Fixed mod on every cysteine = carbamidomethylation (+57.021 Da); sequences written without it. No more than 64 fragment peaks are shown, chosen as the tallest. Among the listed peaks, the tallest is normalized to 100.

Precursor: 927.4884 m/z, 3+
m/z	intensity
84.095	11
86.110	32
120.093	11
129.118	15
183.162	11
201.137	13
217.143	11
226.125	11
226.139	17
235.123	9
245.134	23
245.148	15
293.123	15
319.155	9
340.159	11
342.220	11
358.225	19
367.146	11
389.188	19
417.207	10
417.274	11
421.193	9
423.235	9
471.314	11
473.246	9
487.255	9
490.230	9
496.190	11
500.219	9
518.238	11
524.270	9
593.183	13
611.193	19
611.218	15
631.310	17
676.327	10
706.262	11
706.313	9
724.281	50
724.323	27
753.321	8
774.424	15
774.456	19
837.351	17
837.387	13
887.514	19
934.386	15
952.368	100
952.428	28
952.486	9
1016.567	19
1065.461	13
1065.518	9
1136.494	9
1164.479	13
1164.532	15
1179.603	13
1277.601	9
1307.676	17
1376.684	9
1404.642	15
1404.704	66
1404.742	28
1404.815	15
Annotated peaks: {"774.456": "y6", "887.514": "y7 +L", "1016.567": "y8 +E", "1179.603": "y9 +Y", "1307.676": "y11 +GA", "1404.742": "y12 +P", "367.146": "b4", "496.190": "b5 +E", "611.193": "b6 +D", "724.281": "b7 +L", "837.387": "b8 +L", "952.428": "b9 +D", "1065.461": "b10 +I", "1164.532": "b11 +V", "1277.601": "b12 +L", "1376.684": "b13 +V", "593.183": "b6-H2O", "706.262": "b7-H2O", "934.386": "b9-H2O", "487.255": "int ELPF"}
ID: HGGDEDLLDIVLVPGAYELPFILER [0.55] / HGGDEDLLDLVLVPGAYELPFILER [0.40]
The I/L forms fit the peaks equally well.
Measured neutral mass: 2779.443 Da

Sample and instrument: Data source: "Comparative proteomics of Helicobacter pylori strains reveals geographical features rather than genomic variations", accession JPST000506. The study profiles the whole proteomes of 7 Helicobacter pylori strains by LC-MS/MS. It searches the data against a non-redundant tryptic peptide database built from 52 sequenced H. pylori genomes, so that strains without a sequenced genome can also be analysed. Strains are clustered by proteome profile and compared with genome-based clustering, and phosphorylation sites are identified. Conditions of this sample: organism: Helicobacter pylori. The peptides come from proteins digested with trypsin.